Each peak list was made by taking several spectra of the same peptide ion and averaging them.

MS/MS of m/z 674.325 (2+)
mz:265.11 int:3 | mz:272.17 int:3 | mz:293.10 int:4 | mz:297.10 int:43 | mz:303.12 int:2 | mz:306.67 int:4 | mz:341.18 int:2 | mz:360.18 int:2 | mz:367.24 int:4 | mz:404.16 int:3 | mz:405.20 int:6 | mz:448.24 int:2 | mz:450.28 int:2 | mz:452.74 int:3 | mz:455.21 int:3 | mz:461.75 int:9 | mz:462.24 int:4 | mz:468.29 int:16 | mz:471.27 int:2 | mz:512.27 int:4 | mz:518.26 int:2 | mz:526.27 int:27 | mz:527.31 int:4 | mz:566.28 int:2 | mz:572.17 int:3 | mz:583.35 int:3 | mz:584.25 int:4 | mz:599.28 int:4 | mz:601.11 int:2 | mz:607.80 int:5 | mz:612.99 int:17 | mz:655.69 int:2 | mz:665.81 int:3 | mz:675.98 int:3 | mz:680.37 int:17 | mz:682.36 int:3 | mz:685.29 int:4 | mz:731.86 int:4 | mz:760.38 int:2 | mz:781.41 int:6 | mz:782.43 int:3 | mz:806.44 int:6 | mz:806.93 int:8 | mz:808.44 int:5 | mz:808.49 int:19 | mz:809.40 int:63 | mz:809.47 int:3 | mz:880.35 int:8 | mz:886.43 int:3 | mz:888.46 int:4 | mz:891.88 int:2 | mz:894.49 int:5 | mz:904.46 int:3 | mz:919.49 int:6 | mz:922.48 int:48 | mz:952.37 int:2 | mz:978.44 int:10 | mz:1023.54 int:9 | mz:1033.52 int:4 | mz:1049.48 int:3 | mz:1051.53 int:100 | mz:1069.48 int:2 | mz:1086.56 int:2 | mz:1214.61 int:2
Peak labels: y2 (297.10); b3 (367.24); b7 2+ (405.20); b4-H2O (450.28); b8-H2O 2+ (452.74); PDEL internal (455.21); b8 2+ (461.75); b8 2+ M+1 (462.24); b4 (468.29); b9 2+ (526.27); PDELE internal (584.25); b10-NH3 2+ (599.28); b10 2+ (607.80); parent-NH3 2+ (665.81); b6 (680.37); a7 (781.41); a7 M+1 (782.43); b7 (809.40); y7 (880.35); a8 (894.49); b8-H2O (904.46); b8 (922.48); a9 (1023.54); b9-H2O (1033.52); b9 (1051.53); b10 (1214.61)
Putative peptide: RPITPDELEYD - firm
PTMs: none
Formula: C59H90N14O22
Intensity explained: 71%
Order not fixed by the main ion series: R1-I3, P5-D6

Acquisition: This sample is of Zea mays origin. Precursor fragmentation: CID.